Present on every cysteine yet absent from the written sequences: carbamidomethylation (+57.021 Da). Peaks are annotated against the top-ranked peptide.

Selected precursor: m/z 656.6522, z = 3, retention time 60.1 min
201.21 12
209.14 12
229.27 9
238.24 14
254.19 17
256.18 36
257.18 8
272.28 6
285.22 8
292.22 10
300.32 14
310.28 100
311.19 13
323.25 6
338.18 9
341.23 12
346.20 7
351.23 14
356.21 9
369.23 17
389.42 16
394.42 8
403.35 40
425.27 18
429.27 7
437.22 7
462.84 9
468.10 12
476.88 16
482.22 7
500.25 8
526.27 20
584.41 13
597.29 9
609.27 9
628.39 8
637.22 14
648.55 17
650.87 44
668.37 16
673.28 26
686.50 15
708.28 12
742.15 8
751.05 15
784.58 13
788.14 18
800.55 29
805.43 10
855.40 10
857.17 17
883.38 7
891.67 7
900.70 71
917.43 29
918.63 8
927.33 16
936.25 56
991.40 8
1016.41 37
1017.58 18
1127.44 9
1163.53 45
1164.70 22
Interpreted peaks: {"310.28": "y2 +YK", "425.27": "y3 +D", "526.27": "y4 +T", "673.28": "y5 +F", "917.43": "y7 +ED", "1016.41": "y8 +V", "1163.53": "y9 +F", "686.50": "y11^2 +AH", "751.05": "y12^2 +E", "800.55": "y13^2 +V", "857.17": "y14^2 +L", "900.70": "y15^2 +S", "936.25": "y16^2 +A", "256.18": "b3 +PAS", "369.23": "b4 +L", "597.29": "b6 +VE", "668.37": "b7 +A", "805.43": "b8 +H", "403.35": "b8^2", "476.88": "b9^2 +F", "648.55": "b12^2 +VED", "292.22": "y2-H2O", "891.67": "y15-H2O^2", "351.23": "b4-H2O", "394.42": "b8-H2O^2", "341.23": "a4", "1017.58": "y8+i", "1164.70": "y9+i"}
Suggested sequence: PASLVEAHFVEDFTDYK (very high)
PTMs: none
Monoisotopic mass: 1966.9313 Da
Mass error: +1.8 ppm
Share of listed intensity explained: 64%
Cleavages seen: 14 of 16
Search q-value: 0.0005
Source protein: Small ribosomal subunit protein bS1 homolog (ypfD, P38494)
Position in protein: 128-144
Organism: Bacillus subtilis
Cleavage: one end was not made by the enzyme

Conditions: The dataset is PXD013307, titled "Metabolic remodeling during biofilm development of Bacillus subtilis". The sample derives from Bacillus subtilis subsp. subtilis NCIB 3610 = ATCC 6051 = DSM 10. The protease here was trypsin. The method of fragmentation was HCD. The fragment scans are low resolution (about ±0.5 m/z).